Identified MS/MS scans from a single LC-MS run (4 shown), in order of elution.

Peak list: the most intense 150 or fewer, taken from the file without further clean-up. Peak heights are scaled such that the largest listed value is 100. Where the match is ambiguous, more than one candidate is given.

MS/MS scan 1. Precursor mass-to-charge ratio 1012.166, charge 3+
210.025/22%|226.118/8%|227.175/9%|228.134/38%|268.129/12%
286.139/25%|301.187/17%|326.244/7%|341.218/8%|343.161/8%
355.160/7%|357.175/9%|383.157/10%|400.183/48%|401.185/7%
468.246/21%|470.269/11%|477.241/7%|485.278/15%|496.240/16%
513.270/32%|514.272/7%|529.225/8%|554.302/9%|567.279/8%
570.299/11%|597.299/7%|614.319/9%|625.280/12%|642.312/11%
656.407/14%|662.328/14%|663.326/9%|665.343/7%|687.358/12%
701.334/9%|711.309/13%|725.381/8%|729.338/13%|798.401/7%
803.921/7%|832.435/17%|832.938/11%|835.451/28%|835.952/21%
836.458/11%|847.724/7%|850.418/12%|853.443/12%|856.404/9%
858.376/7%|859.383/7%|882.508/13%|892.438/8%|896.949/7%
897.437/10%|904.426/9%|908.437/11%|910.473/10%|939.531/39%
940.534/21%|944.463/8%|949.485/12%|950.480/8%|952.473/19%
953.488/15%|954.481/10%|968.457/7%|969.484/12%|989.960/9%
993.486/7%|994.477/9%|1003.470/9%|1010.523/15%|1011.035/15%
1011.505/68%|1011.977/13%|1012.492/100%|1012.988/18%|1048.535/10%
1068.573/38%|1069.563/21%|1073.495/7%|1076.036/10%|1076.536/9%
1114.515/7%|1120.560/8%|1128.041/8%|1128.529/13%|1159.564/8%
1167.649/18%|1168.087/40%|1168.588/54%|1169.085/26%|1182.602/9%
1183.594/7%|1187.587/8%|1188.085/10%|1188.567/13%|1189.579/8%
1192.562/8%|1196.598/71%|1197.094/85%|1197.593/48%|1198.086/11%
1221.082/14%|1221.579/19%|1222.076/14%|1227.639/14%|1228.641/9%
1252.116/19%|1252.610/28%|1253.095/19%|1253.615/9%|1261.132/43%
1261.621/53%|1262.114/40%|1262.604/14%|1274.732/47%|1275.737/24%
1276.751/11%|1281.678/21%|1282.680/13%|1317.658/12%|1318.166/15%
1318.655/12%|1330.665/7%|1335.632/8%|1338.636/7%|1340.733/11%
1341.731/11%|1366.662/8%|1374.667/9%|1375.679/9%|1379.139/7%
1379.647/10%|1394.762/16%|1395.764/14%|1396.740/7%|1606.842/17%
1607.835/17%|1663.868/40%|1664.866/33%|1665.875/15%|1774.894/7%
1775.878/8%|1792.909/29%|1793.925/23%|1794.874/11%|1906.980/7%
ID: GDINIEGPSMNIEGPDLNVEGPEGGLKGPK selected as M+1, 0.90
Calculated monoisotopic mass: 3032.4761 Da
Species: Homo sapiens
Precursor neutral mass: 3033.476 Da (M+1 peak)
Order not fixed by the main ion series: G1-D2, P8-S9, P15-D16, P22-E23, G24-K27, G28-K30
Peak annotations: 301.187 = y3, 656.407 = y7, 882.508 = y9, 939.531 = y10, 470.269 = y10(2+), 1068.573 = y11, 1167.649 = y12, 1281.678 = y13, 1394.762 = y14, 1606.842 = y16, 803.921 = y16(2+), 1663.868 = y17, 832.435 = y17(2+), 1792.909 = y18, 896.949 = y18(2+), 953.488 = y19(2+), 1010.523 = y20(2+), 1076.036 = y21(2+), 1168.087 = y23(2+), 1196.598 = y24(2+), 1261.132 = y25(2+), 1317.658 = y26(2+), 1374.667 = y27(2+), 954.481 = y28(3+), 286.139 = b3, 400.183 = b4, 513.270 = b5, 642.312 = b6, 1774.894 = y18-H2O, 1159.564 = y23-NH3(2+), 1187.587 = y24-H2O(2+), 1252.116 = y25-H2O(2+), 268.129 = b3-H2O, 383.157 = b4-NH3, 496.240 = b5-NH3, 625.280 = b6-NH3, 614.319 = a6, 228.134 = internal IN, 341.218 = internal INI, 343.161 = internal DIN, 357.175 = internal NIE, 401.185 = b4 isotope, 514.272 = b5 isotope, 832.938 = y17(2+) isotope, 940.534 = y10 isotope, 1076.536 = y21(2+) isotope, 1168.588 = y23(2+) isotope, 1169.085 = y23(2+) 2nd isotope, 1188.085 = y24-H2O(2+) isotope, 1197.094 = y24(2+) isotope, 1197.593 = y24(2+) 2nd isotope, 1198.086 = y24(2+) 3rd isotope, 1252.610 = y25-H2O(2+) isotope, 1282.680 = y13 isotope, 1318.166 = y26(2+) isotope, 1395.764 = y14 isotope, 1607.835 = y16 isotope, 1664.866 = y17 isotope, 1665.875 = y17 2nd isotope, 1793.925 = y18 isotope

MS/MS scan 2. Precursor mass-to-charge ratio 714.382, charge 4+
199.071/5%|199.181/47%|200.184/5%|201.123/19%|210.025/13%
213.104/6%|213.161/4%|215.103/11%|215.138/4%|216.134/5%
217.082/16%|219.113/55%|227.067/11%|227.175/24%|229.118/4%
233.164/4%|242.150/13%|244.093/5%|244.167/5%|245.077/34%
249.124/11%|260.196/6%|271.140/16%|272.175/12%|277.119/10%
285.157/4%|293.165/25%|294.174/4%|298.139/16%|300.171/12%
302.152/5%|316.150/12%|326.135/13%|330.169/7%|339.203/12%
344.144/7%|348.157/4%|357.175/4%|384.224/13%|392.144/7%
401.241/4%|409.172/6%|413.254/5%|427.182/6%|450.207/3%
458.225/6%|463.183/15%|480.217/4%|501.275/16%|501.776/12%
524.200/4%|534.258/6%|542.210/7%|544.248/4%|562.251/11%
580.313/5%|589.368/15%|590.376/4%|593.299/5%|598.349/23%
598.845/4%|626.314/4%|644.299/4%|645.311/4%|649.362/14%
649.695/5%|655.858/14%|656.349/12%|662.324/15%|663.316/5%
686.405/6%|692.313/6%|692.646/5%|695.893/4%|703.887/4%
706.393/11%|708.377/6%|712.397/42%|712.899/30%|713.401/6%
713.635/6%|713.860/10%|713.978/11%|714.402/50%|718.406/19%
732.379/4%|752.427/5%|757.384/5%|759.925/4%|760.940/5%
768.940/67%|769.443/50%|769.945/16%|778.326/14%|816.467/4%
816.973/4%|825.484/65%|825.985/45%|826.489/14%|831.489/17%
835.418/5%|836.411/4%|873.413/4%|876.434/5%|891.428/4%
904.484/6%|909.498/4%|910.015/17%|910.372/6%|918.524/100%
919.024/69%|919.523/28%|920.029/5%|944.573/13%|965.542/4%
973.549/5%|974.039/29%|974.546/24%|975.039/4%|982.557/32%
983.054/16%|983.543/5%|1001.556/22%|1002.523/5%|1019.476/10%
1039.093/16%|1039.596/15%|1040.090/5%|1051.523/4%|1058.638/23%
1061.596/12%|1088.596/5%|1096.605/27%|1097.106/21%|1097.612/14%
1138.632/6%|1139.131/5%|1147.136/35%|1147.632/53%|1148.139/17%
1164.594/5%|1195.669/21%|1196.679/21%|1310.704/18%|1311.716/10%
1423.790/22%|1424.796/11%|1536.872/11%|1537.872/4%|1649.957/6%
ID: AFEN(deam)VTDLQWLILDHNLLENSKIK, 0.99
Calculated monoisotopic mass: 2853.4913 Da
Species: Homo sapiens
Precursor neutral mass: 2853.499 Da
Order not fixed by the main ion series: A1-F2, N20-K22, I23-K24
Peak annotations: 260.196 = y2, 589.368 = y5, 718.406 = y6, 831.489 = y7, 944.573 = y8, 1058.638 = y9, 1195.669 = y10, 598.349 = y10(2+), 1310.704 = y11, 655.858 = y11(2+), 1423.790 = y12, 712.397 = y12(2+), 1536.872 = y13, 768.940 = y13(2+), 1649.957 = y14, 825.484 = y14(2+), 918.524 = y15(2+), 982.557 = y16(2+), 1039.093 = y17(2+), 1096.605 = y18(2+), 1147.136 = y19(2+), 1196.679 = y20(2+), 219.113 = b2, 348.157 = b3, 463.183 = b4, 562.251 = b5, 778.326 = b7, 1019.476 = b9, 703.887 = y12-NH3(2+), 759.925 = y13-H2O(2+), 816.467 = y14-H2O(2+), 910.015 = y15-NH3(2+), 973.549 = y16-H2O(2+), 974.039 = y16-NH3(2+), 1138.632 = y19-NH3(2+), 544.248 = b5-H2O, 873.413 = b8-H2O, 534.258 = a5, 199.071 = internal TD-H2O, 199.181 = internal LI-CO, 201.123 = internal VT, 215.103 = internal N(deam)V, 216.134 = internal SK, 217.082 = internal TD, 227.067 = internal EN(deam)-H2O, 227.175 = internal LI, 229.118 = internal DL, 242.150 = internal LQ, 244.093 = internal EN, 245.077 = internal EN(deam), 249.124 = internal FE-CO, 272.175 = internal WL-CO, 277.119 = internal FE, 298.139 = internal N(deam)VT-H2O, 300.171 = internal WL, 316.150 = internal N(deam)VT, 326.135 = internal EN(deam)V-H2O, 330.169 = internal TDL, 344.144 = internal EN(deam)V, 357.175 = internal DLQ, 392.144 = internal FEN(deam), 413.254 = internal WLI, 458.225 = internal TDLQ, 480.217 = internal LDHN, 200.184 = internal LI-CO isotope, 590.376 = y5 isotope, 598.845 = y10(2+) isotope, 712.899 = y12(2+) isotope, 713.401 = y12(2+) 2nd isotope, 769.443 = y13(2+) isotope, 769.945 = y13(2+) 2nd isotope, 816.973 = y14-H2O(2+) isotope, 825.985 = y14(2+) isotope, 826.489 = y14(2+) 2nd isotope, 919.024 = y15(2+) isotope, 919.523 = y15(2+) 2nd isotope, 920.029 = y15(2+) 3rd isotope, 974.546 = y16-NH3(2+) isotope, 983.054 = y16(2+) isotope, 1039.596 = y17(2+) isotope, 1040.090 = y17(2+) 2nd isotope, 1097.106 = y18(2+) isotope, 1097.612 = y18(2+) 2nd isotope, 1139.131 = y19-NH3(2+) isotope, 1147.632 = y19(2+) isotope, 1148.139 = y19(2+) 2nd isotope, 1311.716 = y11 isotope, 1424.796 = y12 isotope, 1537.872 = y13 isotope

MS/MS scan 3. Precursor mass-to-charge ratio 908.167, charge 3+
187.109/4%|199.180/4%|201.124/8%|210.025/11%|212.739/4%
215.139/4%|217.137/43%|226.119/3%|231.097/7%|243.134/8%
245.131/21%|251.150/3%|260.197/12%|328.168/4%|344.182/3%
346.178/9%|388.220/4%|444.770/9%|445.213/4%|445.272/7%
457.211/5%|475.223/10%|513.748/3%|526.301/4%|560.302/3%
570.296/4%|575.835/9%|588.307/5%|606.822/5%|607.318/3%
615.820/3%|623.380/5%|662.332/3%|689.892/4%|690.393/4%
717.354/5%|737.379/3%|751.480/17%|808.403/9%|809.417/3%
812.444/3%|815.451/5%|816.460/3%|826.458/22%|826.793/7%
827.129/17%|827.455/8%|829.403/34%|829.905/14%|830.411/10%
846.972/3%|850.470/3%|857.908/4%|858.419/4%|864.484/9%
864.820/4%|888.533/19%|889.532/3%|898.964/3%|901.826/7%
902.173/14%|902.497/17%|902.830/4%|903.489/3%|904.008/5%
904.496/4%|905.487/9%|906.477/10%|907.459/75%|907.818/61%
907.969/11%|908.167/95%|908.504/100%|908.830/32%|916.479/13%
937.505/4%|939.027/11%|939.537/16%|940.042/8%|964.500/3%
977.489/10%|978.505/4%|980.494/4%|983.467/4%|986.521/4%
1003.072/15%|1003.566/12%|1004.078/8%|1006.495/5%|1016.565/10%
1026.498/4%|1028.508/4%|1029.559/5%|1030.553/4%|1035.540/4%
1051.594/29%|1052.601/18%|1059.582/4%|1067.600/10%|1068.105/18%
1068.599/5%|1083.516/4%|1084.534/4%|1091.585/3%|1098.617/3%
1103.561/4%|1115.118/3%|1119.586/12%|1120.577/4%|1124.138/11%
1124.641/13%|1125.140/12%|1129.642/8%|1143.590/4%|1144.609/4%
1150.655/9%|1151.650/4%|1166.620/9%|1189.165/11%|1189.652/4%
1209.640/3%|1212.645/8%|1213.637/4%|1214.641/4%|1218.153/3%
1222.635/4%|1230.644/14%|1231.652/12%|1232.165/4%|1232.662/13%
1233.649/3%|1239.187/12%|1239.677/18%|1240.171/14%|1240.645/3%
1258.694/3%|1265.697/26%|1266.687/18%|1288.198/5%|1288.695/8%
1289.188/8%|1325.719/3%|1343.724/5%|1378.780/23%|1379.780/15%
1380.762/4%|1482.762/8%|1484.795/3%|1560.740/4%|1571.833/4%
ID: MLTELEKALNSIIDVYHKYSLIK selected as M+1, 0.90
Calculated monoisotopic mass: 2720.4823 Da
Species: Homo sapiens
Precursor neutral mass: 2721.479 Da (M+1 peak)
Order not fixed by the main ion series: M1-L2, Y19-L21
Peak annotations: 260.197 = y2, 623.380 = y5, 751.480 = y6, 888.533 = y7, 444.770 = y7(2+), 1051.594 = y8, 526.301 = y8(2+), 1150.655 = y9, 575.835 = y9(2+), 1265.697 = y10, 1378.780 = y11, 689.892 = y11(2+), 846.972 = y14(2+), 939.027 = y16(2+), 1003.072 = y17(2+), 1067.600 = y18(2+), 1124.138 = y19(2+), 1239.187 = y21(2+), 826.458 = y21(3+), 245.131 = b2, 346.178 = b3, 475.223 = b4, 588.307 = b5, 717.354 = b6, 916.479 = b8, 1029.559 = b9, 1143.590 = b10, 1230.644 = b11, 615.820 = b11(2+), 1343.724 = b12, 1571.833 = b14, 1288.198 = b22(2+), 1115.118 = y19-H2O(2+), 328.168 = b3-H2O, 457.211 = b4-H2O, 570.296 = b5-H2O, 1212.645 = b11-H2O, 606.822 = b11-H2O(2+), 1325.719 = b12-H2O, 977.489 = b17-NH3(2+), 1166.620 = b20-NH3(2+), 1222.635 = b21-H2O(2+), 217.137 = a2, 901.826 = prec-H2O(3+), 902.173 = prec-NH3(3+), 201.124 = internal SI, 215.139 = internal LT, 231.097 = internal TE, 243.134 = internal EL, 344.182 = internal LTE, 445.272 = y7(2+) isotope, 607.318 = b11-H2O(2+) isotope, 690.393 = y11(2+) isotope, 826.793 = y21(3+) isotope, 827.129 = y21(3+) 2nd isotope, 889.532 = y7 isotope, 939.537 = y16(2+) isotope, 940.042 = y16(2+) 2nd isotope, 1003.566 = y17(2+) isotope, 1030.553 = b9 isotope, 1052.601 = y8 isotope, 1068.105 = y18(2+) isotope, 1068.599 = y18(2+) 2nd isotope, 1124.641 = y19(2+) isotope, 1125.140 = y19(2+) 2nd isotope, 1151.650 = y9 isotope, 1213.637 = b11-H2O isotope, 1214.641 = b11-H2O 2nd isotope, 1231.652 = b11 isotope, 1232.662 = b11 2nd isotope, 1288.695 = b22(2+) isotope, 1289.188 = b22(2+) 2nd isotope, 1379.780 = y11 isotope

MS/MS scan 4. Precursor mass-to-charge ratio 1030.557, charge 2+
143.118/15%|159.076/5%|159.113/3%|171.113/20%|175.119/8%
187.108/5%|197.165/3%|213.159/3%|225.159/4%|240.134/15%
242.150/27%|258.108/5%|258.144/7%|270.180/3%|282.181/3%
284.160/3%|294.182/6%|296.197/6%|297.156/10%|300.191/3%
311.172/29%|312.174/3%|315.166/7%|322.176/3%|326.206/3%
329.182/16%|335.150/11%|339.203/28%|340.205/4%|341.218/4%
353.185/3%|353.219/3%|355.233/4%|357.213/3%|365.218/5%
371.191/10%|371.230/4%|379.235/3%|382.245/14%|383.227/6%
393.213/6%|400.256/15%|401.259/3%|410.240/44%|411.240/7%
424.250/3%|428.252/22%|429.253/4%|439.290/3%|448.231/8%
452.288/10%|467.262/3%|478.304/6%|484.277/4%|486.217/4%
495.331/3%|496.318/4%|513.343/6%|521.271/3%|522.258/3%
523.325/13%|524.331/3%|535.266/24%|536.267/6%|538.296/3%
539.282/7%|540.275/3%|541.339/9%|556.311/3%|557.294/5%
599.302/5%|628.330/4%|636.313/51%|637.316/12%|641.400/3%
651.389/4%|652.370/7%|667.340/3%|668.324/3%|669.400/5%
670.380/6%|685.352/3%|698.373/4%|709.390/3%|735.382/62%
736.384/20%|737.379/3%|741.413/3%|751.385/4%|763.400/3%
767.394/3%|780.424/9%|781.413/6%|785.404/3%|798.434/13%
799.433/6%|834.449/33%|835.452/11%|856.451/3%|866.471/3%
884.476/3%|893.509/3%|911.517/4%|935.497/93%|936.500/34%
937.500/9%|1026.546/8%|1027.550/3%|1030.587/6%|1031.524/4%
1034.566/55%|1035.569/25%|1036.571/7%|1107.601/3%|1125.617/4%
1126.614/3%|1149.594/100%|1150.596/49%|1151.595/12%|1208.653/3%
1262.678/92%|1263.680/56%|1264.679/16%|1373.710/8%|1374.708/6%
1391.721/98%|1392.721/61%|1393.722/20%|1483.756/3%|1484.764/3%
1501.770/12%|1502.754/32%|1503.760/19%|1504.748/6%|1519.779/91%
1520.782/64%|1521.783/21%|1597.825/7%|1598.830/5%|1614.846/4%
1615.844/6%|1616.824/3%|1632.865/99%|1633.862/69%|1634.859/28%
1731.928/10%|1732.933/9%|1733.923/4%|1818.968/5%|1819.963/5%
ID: GIASVLQELN(deam)VTVVTSLC(cam)R, 0.99
Calculated monoisotopic mass: 2059.0983 Da
Species: Homo sapiens
Precursor neutral mass: 2059.099 Da
Order not fixed by the main ion series: G1-I2
Peak annotations: 175.119 = y1, 335.150 = y2, 448.231 = y3, 535.266 = y4, 636.313 = y5, 735.382 = y6, 834.449 = y7, 935.497 = y8, 1034.566 = y9, 1149.594 = y10, 1262.678 = y11, 1391.721 = y12, 1519.779 = y13, 1632.865 = y14, 1731.928 = y15, 866.471 = y15(2+), 1818.968 = y16, 171.113 = b2, 242.150 = b3, 329.182 = b4, 428.252 = b5, 541.339 = b6, 798.434 = b8, 911.517 = b9, 1026.546 = b10, 1125.617 = b11, 1373.710 = y12-H2O, 1501.770 = y13-H2O, 1502.754 = y13-NH3, 751.385 = y13-H2O(2+), 1614.846 = y14-H2O, 1615.844 = y14-NH3, 311.172 = b4-H2O, 410.240 = b5-H2O, 523.325 = b6-H2O, 651.389 = b7-H2O, 652.370 = b7-NH3, 780.424 = b8-H2O, 781.413 = b8-NH3, 893.509 = b9-H2O, 1107.601 = b11-H2O, 1208.653 = b12-H2O, 143.118 = a2, 400.256 = a5, 513.343 = a6, 159.076 = internal AS, 159.113 = internal SV-CO, 187.108 = internal SV, 213.159 = internal VL, 240.134 = internal ASV-H2O, 258.108 = internal QE, 258.144 = internal ASV, 282.181 = internal SVL-H2O, 300.191 = internal SVL, 341.218 = internal VLQ, 353.185 = internal LQE-H2O, 371.191 = internal LQE, 371.230 = internal IASV, 484.277 = internal LQEL, 486.217 = internal QELN(deam), 312.174 = b4-H2O isotope, 401.259 = a5 isotope, 411.240 = b5-H2O isotope, 429.253 = b5 isotope, 524.331 = b6-H2O isotope, 536.267 = y4 isotope, 637.316 = y5 isotope, 736.384 = y6 isotope, 799.433 = b8 isotope, 835.452 = y7 isotope, 936.500 = y8 isotope, 937.500 = y8 2nd isotope, 1027.550 = b10 isotope, 1035.569 = y9 isotope, 1036.571 = y9 2nd isotope, 1126.614 = b11 isotope, 1150.596 = y10 isotope, 1151.595 = y10 2nd isotope, 1263.680 = y11 isotope, 1264.679 = y11 2nd isotope, 1374.708 = y12-H2O isotope, 1392.721 = y12 isotope, 1393.722 = y12 2nd isotope, 1503.760 = y13-NH3 isotope, 1520.782 = y13 isotope, 1521.783 = y13 2nd isotope, 1633.862 = y14 isotope, 1634.859 = y14 2nd isotope, 1732.933 = y15 isotope, 1733.923 = y15 2nd isotope, 1819.963 = y16 isotope

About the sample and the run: Sample source (organism): Homo sapiens. Conditions of this sample: material: lung tissue; clinical group: adjacent non-malignant lung tissue; method: nanoLC-MS/MS, Q Exactive Plus, data-dependent, label-free. The sample was digested using trypsin. Fragmentation technique: HCD.